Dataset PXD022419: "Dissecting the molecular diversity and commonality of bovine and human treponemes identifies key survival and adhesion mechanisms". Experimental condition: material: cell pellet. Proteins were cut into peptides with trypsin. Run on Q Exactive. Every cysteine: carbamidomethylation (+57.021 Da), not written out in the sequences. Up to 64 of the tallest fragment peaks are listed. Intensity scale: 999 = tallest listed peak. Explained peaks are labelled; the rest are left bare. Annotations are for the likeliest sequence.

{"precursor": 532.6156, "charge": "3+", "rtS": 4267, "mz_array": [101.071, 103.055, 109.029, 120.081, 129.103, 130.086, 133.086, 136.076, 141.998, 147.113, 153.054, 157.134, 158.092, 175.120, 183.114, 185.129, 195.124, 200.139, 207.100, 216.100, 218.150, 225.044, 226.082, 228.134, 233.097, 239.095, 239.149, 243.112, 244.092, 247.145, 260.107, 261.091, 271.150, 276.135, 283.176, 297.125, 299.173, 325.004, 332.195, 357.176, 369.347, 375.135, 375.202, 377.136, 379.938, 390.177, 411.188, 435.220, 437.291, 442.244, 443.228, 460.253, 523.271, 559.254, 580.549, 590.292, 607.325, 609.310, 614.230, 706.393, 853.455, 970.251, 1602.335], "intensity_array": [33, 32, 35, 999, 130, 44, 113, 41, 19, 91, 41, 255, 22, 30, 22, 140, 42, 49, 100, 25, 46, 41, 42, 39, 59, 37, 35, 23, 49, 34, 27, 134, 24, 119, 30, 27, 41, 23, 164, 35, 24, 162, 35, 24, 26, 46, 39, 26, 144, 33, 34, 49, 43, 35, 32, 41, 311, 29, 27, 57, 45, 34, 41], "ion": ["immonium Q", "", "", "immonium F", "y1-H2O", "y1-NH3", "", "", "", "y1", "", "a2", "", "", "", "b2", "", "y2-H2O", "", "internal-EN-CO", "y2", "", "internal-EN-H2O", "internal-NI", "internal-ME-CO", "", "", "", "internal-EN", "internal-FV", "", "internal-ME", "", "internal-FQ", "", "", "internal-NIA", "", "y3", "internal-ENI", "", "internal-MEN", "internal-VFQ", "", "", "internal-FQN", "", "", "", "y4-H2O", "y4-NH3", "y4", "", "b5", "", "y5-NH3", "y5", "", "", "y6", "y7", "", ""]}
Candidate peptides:
- ALMENIAFVFQNAK (prob. 0.99)
Modifications: none; Chemical formula: C73H114N18O20S; Theoretical neutral mass: 1594.8177 Da; Precursor mass error: +4.5 ppm; Cleavages seen: 9 of 13; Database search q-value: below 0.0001; Measured neutral mass: 1594.825 Da